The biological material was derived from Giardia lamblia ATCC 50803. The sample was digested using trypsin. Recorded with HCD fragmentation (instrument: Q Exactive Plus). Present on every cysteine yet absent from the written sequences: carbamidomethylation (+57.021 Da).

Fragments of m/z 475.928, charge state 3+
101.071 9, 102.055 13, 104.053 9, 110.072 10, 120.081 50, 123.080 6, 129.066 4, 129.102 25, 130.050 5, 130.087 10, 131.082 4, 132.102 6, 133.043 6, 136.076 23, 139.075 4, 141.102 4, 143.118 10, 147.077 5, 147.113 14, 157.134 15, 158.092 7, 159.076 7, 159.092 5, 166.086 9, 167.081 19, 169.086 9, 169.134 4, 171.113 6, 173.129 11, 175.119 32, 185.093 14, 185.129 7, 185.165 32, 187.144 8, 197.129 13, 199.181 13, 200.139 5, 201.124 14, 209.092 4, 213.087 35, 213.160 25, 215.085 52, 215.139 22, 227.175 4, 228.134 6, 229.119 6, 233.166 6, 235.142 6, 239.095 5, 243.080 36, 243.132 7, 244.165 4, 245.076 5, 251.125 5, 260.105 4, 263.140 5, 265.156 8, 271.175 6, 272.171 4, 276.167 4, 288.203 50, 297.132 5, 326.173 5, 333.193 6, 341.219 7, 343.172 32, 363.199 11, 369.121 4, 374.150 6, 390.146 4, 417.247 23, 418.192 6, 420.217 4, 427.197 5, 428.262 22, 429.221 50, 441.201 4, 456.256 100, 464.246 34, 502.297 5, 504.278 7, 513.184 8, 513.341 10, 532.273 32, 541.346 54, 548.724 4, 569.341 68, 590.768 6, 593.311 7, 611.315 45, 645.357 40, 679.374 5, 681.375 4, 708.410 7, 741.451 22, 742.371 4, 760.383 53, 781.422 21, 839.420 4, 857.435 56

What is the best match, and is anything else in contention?
RGELLPDLDEIR, probability 0.99

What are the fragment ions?
456.256 is b4; 569.341 is b5; 857.435 is y7; 541.346 is a5; 760.383 is y6; 429.221 is y7++; 288.203 is y2; 645.357 is y5; 175.119 is y1; 343.172 is b3; 532.273 is y4; 417.247 is y3; 428.262 is a4; 781.422 is b7; 102.055 is E immonium; 158.092 is y1-NH3; 271.175 is y2-NH3; 326.173 is LPD internal; 276.167 is b5-H2O++; 839.420 is y7-H2O; 420.217 is y7-H2O++; 742.371 is y6-H2O; 441.201 is PDLD internal

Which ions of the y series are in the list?
y1, y2, y3, y4, y5, y6 and y7.

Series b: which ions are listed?
b3, b4, b5 and b7.

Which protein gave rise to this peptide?
Malate dehydrogenase (GL50803_0014285, A8BE38, Giardia intestinalis), residues 502 to 513.